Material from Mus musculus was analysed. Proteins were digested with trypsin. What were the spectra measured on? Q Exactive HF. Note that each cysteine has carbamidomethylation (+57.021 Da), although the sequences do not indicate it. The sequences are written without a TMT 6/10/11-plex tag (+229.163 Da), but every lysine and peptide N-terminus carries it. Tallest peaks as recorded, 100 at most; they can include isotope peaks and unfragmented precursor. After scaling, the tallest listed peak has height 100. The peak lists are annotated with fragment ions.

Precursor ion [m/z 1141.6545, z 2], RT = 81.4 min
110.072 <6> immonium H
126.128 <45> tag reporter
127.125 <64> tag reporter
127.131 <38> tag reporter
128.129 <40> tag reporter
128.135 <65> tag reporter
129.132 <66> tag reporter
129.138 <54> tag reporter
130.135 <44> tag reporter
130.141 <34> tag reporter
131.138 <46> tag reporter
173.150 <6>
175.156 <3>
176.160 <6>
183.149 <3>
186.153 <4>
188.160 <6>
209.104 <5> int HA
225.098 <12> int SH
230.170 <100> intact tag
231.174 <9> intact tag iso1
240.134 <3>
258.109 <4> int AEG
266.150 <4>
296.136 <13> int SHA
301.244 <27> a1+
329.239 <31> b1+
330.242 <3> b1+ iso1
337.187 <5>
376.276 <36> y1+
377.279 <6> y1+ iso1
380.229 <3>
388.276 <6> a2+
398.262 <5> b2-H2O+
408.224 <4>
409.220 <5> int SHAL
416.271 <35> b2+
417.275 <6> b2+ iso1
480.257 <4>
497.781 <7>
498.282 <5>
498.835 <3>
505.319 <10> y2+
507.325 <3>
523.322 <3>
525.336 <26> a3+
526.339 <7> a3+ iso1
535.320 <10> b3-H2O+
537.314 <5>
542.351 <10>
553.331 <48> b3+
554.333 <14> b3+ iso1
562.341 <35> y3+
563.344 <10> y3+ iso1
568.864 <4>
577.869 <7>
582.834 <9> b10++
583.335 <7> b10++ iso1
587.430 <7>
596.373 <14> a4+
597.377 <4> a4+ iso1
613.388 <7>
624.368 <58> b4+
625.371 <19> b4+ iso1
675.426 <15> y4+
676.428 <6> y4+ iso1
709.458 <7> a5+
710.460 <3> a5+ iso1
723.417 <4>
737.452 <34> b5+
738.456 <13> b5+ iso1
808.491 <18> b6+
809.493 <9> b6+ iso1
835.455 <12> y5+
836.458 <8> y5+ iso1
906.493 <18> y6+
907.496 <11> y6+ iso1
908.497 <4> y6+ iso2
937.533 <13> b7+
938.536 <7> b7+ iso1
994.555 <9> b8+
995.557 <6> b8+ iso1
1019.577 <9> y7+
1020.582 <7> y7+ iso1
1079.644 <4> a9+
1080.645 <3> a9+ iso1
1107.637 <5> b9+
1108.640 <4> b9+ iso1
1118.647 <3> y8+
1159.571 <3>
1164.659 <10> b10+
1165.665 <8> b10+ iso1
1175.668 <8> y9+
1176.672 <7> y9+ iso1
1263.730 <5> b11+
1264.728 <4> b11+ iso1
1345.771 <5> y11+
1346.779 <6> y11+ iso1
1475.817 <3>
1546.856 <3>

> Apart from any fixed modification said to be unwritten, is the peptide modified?
No.

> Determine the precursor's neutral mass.
M = (m/z − 1.00728) × 2 = 2281.294 Da.

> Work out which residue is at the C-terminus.
Lysine, K.

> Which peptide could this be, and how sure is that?
VSHALAEGLGVIACIGEK
Confidence in the match: almost certain

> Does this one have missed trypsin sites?
None were missed.

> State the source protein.
Triosephosphate isomerase (Tpi1, P17751), residues 114 to 131.

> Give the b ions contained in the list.
b1, b2, b3, b4, b5, b6, b7, b8, b9, b10 and b11.

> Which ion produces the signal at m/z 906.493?
The m/z 906.493 peak is y6+, meaning the last 6 residues (ACIGEK), charge 1+.